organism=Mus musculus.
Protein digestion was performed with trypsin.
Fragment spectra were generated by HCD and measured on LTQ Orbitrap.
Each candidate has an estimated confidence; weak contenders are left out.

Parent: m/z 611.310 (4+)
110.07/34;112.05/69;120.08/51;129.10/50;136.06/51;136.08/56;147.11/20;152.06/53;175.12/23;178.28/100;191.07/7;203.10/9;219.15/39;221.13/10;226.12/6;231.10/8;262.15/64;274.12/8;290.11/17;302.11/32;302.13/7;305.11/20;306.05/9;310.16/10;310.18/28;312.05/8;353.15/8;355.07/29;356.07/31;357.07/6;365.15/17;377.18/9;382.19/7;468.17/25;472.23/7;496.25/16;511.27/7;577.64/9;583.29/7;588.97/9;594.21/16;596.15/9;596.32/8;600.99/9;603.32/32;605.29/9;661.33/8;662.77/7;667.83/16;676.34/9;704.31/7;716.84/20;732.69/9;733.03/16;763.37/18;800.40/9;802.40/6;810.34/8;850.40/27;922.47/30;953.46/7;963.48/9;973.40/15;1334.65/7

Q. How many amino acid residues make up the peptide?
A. Its length is 21 residues.

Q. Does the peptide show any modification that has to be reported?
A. No reportable modification.

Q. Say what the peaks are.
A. y_2 262.15; immonium F 120.08; a_2 219.15; immonium H 110.07; y_16^2 922.47; y_8 850.40; y_1 175.12; y_7 763.37; y_12^2 667.83; y_19^3+i 733.03; y_5^2 310.16; y_14^2 800.40; y_6 676.34; y_19^3 732.69; y_3 377.18; y_9 963.48; internal SQH 353.15; y_12 1334.65; y_7^2 382.19; y_6^3 226.12

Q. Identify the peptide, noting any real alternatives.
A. VFSQHPFHKLEELSSGNKDSR
Estimated confidence: almost certain, 99%

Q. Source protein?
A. CCAAT/enhancer-binding protein zeta (Cebpz, A0A0R4J046), residues 306 to 326.

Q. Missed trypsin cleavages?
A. 2 skipped, after K9 and K18.

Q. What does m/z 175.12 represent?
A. m/z 175.12 corresponds to y_1, i.e. the last residue (R), charge 1+.

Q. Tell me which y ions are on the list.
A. y1, y2, y3, y5, y6, y7, y8, y9, y12, y14, y16 and y19.